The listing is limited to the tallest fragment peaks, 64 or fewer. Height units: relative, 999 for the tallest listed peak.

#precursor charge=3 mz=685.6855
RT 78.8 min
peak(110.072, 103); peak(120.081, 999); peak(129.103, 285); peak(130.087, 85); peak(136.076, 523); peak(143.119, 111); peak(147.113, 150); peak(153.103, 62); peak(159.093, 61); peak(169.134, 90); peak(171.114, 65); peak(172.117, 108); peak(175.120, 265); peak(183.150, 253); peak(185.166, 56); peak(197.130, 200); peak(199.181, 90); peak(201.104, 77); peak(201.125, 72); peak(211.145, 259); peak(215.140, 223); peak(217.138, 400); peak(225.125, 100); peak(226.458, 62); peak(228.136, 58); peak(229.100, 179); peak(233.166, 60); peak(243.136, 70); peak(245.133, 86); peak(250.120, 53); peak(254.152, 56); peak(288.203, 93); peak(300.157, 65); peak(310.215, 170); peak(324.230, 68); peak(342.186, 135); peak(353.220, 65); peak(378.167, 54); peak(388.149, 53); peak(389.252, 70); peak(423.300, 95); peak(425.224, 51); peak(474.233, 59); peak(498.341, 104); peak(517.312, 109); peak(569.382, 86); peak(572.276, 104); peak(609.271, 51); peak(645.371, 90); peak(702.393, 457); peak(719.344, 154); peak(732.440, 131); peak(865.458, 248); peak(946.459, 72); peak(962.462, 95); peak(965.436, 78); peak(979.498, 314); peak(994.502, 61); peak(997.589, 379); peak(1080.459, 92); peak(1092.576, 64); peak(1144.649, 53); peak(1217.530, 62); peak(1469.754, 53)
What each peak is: 120.08 immonium F; 136.08 immonium Y; 702.39 y6; 217.14 a2; 979.50 y8; 175.12 y1; 211.15 int LP; 183.15 int LP-CO; 865.46 y7; 215.14 int IT; 197.13 int IT-H2O; 229.10 int PM; 719.34 int PMITEF; 342.19 b3; 517.31 y4; 572.28 int PMITE; 288.20 y2; 645.37 y5; 245.13 b2; 389.25 y3; 1092.58 y9; 228.14 int IN; 378.17 int TEF; 1469.75 y12
Best candidate: MLPMITEFINYGQQTIR, probability 0.99
Modifications: none; Mass error: +0.9 ppm; Matched intensity: 59%; Cleavages seen: 12 of 16; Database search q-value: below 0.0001; Observed mass: 2054.035 Da

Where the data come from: Proteins were cut into peptides with trypsin. Fragmentation was done with HCD.